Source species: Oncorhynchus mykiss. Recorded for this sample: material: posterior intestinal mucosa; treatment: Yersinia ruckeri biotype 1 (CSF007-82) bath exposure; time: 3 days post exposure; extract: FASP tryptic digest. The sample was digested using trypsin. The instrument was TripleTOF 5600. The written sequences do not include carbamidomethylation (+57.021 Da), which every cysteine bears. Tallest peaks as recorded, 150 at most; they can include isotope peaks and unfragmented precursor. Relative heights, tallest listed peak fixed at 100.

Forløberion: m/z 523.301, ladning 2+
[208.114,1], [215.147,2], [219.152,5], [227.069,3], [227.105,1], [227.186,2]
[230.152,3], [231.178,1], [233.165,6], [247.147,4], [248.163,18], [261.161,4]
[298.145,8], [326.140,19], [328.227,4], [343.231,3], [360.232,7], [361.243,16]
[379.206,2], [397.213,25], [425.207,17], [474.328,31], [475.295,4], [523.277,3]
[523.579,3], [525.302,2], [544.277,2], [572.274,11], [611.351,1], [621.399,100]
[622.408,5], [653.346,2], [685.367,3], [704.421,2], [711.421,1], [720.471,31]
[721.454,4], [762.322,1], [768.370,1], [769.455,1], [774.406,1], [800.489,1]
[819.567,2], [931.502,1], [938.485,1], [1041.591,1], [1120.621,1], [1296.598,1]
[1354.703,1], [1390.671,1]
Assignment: (-17.03)-QDVVFLITK 0.99
PTMs: cyclisation to pyroglutamate on the N-terminus; Share of listed intensity explained: 88%; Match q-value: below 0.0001; Observed mass: 1044.587 Da
Peak assignments:
219.152 → internal-VF-CO
227.069 → b2
230.152 → y2-H2O
233.165 → internal-FL-CO
247.147 → internal-VF
248.163 → y2
261.161 → internal-FL
298.145 → a3
326.140 → b3
328.227 → internal-LIT
343.231 → y3-H2O
360.232 → internal-VFL
361.243 → y3
397.213 → a4
425.207 → b4
474.328 → y4
475.295 → internal-FLIT
544.277 → a5
572.274 → b5
621.399 → y5
685.367 → b6
720.471 → y6